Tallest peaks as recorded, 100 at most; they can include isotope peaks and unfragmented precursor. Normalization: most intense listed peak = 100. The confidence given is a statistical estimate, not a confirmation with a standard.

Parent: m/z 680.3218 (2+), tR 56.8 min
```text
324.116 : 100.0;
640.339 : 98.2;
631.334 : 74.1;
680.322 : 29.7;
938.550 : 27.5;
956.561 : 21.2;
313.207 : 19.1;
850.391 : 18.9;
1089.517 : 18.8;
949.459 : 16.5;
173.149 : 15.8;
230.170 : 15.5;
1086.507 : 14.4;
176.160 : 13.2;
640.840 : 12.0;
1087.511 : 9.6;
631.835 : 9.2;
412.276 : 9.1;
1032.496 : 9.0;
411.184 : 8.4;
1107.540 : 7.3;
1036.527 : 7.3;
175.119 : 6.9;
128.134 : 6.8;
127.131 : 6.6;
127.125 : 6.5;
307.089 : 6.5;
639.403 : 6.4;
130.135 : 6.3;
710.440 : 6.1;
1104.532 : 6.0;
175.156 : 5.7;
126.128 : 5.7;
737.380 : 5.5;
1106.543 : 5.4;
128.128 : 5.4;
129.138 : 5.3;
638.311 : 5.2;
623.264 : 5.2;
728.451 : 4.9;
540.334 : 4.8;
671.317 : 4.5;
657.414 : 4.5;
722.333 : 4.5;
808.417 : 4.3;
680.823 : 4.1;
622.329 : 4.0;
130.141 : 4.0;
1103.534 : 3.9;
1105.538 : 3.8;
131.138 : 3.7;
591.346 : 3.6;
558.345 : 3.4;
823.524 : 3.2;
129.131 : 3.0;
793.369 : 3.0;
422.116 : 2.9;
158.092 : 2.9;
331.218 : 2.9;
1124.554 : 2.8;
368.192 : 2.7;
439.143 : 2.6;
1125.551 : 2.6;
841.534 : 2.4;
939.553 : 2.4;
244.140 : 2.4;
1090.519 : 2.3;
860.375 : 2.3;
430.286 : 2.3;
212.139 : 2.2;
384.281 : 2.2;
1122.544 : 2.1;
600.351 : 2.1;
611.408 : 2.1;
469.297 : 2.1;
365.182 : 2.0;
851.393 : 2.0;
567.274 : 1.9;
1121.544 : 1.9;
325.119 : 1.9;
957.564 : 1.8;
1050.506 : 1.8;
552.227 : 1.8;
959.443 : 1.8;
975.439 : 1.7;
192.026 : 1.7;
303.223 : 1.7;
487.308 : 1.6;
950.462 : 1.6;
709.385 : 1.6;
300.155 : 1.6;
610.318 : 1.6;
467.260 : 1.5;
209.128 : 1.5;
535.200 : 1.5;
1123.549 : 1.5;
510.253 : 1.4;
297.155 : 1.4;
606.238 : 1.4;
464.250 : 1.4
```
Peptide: [TMT6plex]-T[Phospho]VGAVALDC[Methylthio]R [0.99]
Modifications: a TMT 6/10/11-plex tag on the N-terminus, phosphorylation on T1 and methylthio (MMTS) blocking on C9
Elemental formula: C50[13C]4H96N14[15N]O19PS2
Monoisotopic mass: 1358.6290 Da
Precursor mass error: -0.0 ppm
Matched intensity: 58%
From protein: Isoaspartyl peptidase/L-asparaginase (Asrgl1, Q8C0M9)
Organism: Mus musculus
Observed mass: 1358.629 Da
Specificity: one end was not made by the enzyme
Order taken from the database: none
What each peak is: 126.128 [reporter ion], 127.125 [reporter ion], 127.131 [reporter ion], 128.128 [reporter ion], 128.134 [reporter ion], 129.131 [reporter ion], 129.138 [reporter ion], 130.135 [reporter ion], 130.141 [reporter ion], 131.138 [reporter ion], 158.092 [y1-NH3], 175.119 [y1], 230.170 [intact tag], 300.155 [internal-ALD], 307.089 [y2-NH3], 324.116 [y2], 325.119 [y2 isotope], 411.184 [b1], 412.276 [b2-H3PO4], 422.116 [y3-NH3], 439.143 [y3], 469.297 [b3-H3PO4], 510.253 [b2], 535.200 [y4-NH3], 540.334 [b4-H3PO4], 552.227 [y4], 567.274 [b3], 606.238 [y5-NH3], 610.318 [a4], 623.264 [y5], 631.334 [precursor-H3PO4 2+], 631.835 [precursor-H3PO4 2+ isotope], 638.311 [b4], 639.403 [b5-H3PO4], 671.317 [precursor-H2O 2+], 680.322 [precursor 2+], 680.823 [precursor 2+ isotope], 709.385 [a5], 710.440 [b6-H3PO4], 722.333 [y6], 737.380 [b5], 793.369 [y7], 808.417 [b6], 823.524 [b7-H3PO4], 850.391 [y8], 851.393 [y8 isotope], 938.550 [b8-H3PO4], 939.553 [b8-H3PO4 isotope], 949.459 [y9], 950.462 [y9 isotope], 1036.527 [b8]

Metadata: Sample source (organism): Mus musculus. Conditions of this sample: strain: C57BL/6J; material: quadriceps muscle; extract: TiO2 phosphopeptide enrichment (acetyl-lysine flow-through); sex: male; mixed groups: young, aged, aged + Corylin, pooled reference. Proteolysis was carried out with trypsin. Spectra were acquired on Orbitrap Fusion Lumos.